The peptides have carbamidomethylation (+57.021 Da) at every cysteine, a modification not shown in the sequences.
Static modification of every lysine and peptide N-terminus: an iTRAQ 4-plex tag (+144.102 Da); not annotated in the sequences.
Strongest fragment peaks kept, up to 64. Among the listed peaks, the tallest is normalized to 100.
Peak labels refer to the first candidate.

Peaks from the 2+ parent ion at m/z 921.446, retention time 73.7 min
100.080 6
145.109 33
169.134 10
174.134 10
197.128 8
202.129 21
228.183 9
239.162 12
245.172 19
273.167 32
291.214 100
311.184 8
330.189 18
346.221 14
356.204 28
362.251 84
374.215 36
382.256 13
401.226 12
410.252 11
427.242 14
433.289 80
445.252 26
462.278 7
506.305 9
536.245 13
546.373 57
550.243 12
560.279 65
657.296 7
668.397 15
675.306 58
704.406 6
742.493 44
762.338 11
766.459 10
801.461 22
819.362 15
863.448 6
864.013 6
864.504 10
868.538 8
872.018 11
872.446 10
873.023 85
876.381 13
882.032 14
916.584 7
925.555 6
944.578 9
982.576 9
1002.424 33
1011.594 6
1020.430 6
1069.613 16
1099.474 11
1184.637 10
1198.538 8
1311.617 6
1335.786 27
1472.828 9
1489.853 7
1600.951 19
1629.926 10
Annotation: y(1) +K (291.214) | y(2) +A (362.251) | y(3) +A (433.289) | y(4) +L (546.373) | y(6) +PV (742.493) | b(1) +G (202.129) | b(2) +A (273.167) | b(3) +T (374.215) | b(4) +A (445.252) | b(5) +D (560.279) | b(6) +D (675.306) | b(7) +S (762.338) | b(8) +G (819.362) | b(9) +G (876.381) | y(8)-H3PO4 (868.538) | y(9)-H3PO4 (925.555) | y(10)-H3PO4 (982.576) | y(11)-H3PO4 (1069.613) | y(12)-H3PO4 (1184.637) | b(3)-H2O (356.204) | b(4)-H2O (427.242) | b(6)-H2O (657.296) | b(11)-H3PO4 (1002.424) | b(12)-H3PO4 (1099.474) | b(13)-H3PO4 (1198.538) | b(14)-H3PO4 (1311.617) | a(1) (174.134) | a(2) (245.172) | a(3) (346.221) | PV-CO internal (169.134) | PV internal (197.128) | intact tag (145.109)
Proposed peptide: GATADDSGGGS(+79.97)PVLAAK - almost certain
Monoisotopic mass: 1840.8812 Da; Backbone bonds with an ion: 14 of 16; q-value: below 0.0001; Source protein: Formin-2 (Fmn2, Q9JL04); Residues: 483-499

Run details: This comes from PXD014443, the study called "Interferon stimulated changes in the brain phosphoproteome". The sample originates from Mus musculus. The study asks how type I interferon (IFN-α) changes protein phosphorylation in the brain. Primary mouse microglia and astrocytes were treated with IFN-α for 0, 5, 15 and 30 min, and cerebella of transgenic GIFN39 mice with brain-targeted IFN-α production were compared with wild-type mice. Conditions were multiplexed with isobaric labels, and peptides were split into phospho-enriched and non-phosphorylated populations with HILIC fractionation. Recorded for this sample: material: primary astrocytes; extract: singly phosphorylated peptides; fraction: 2. Proteins were digested with trypsin. Source instrument: Q Exactive.